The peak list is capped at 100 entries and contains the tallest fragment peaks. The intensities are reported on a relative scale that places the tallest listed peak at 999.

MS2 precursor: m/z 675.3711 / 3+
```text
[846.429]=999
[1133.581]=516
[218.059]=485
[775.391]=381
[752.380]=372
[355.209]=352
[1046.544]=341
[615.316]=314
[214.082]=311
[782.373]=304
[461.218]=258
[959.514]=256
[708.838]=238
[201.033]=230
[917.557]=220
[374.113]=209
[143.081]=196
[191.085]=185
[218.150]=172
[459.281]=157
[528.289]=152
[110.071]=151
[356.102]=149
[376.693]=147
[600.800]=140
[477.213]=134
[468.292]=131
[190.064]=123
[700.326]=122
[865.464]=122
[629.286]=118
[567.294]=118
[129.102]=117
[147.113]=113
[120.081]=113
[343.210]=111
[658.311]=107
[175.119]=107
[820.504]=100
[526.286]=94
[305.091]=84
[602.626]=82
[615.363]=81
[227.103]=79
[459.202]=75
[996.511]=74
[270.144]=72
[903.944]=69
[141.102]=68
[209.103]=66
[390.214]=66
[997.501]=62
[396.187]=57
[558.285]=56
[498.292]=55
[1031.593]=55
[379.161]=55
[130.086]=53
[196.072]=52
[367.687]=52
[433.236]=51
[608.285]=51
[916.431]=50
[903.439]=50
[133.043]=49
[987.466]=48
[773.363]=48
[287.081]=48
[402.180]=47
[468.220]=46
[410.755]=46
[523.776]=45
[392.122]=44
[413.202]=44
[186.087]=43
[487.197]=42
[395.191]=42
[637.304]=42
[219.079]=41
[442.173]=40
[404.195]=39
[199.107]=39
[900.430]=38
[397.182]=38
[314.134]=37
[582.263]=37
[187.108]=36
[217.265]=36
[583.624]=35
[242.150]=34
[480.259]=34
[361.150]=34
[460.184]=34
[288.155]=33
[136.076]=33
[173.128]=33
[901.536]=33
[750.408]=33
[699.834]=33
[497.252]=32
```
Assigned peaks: 110.071 (immonium H), 129.102 (y1-H2O), 130.086 (y1-NH3), 147.113 (y1), 199.107 (a2), 227.103 (b2), 314.134 (b3), 395.191 (b4-H2O), 410.755 (y8++), 413.202 (b4), 459.281 (y9++), 498.292 (a5), 526.286 (b5), 820.504 (y8), 917.557 (y9), 1031.593 (y10)
Proposed peptide: PESVLPANNANPPVLGHGIK
Est. probability: 0.90
Alternative assignments: none
Mods: none
Elemental formula: C90H146N26O27
Theoretical neutral mass: 2023.0851 Da
Precursor mass error: +3.2 ppm
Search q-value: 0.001
Likely also present: GC[+57.0215]SSIAC[+57.0215]FLHAK/2 at m/z 675.82, with 218.059 (b2), 218.150 (y2), 305.091 (b3), 355.209 (y3), 392.122 (b4), 468.292 (y4), 615.363 (y5), 775.391 (y6), 846.429 (y7), 959.514 (y8), 1046.544 (y9), 1133.581 (y10)

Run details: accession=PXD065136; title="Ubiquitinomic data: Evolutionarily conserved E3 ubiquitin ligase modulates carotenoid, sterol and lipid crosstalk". Organism of origin: Phaffia rhodozyma. The protease used was trypsin. These are HCD spectra acquired on Q Exactive HF-X.